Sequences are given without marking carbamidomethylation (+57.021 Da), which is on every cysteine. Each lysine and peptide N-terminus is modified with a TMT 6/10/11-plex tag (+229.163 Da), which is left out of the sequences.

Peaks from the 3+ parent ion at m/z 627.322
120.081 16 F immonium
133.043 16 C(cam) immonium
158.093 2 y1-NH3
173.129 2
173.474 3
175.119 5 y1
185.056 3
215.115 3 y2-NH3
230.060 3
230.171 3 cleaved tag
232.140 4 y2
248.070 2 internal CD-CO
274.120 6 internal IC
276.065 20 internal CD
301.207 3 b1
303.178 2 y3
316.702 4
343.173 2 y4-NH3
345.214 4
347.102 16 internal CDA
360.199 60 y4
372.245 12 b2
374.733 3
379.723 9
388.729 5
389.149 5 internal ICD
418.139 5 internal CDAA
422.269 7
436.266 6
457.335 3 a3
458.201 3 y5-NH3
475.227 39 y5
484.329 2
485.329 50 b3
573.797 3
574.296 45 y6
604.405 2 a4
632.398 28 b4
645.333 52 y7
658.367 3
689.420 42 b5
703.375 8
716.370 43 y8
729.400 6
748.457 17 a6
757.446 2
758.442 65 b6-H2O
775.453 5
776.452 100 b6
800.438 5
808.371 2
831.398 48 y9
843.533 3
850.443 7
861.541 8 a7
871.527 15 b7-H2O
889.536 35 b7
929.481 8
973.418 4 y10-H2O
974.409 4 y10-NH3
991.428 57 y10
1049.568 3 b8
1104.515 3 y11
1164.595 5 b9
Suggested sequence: AALFGSICDAAVDGAGR 0.99
Formula: C77[13C]4H131N22[15N]O26S | Cleavages seen: 16 of 16 | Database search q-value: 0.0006 | From protein: BTB domain-containing protein (CHLRE_03g174200v5, A0A2K3DX97) | Protein positions: 246-262 | Organism: Chlamydomonas reinhardtii | Observed mass: 1878.944 Da | Residues whose order the peaks leave open: none

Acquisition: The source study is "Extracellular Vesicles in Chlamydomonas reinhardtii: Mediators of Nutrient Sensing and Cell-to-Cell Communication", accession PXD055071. The biological source of the sample is Chlamydomonas reinhardtii. Sample details: material: extracellular vesicles from culture medium. For digestion, trypsin was used. How were the spectra acquired? On Orbitrap Fusion, using HCD.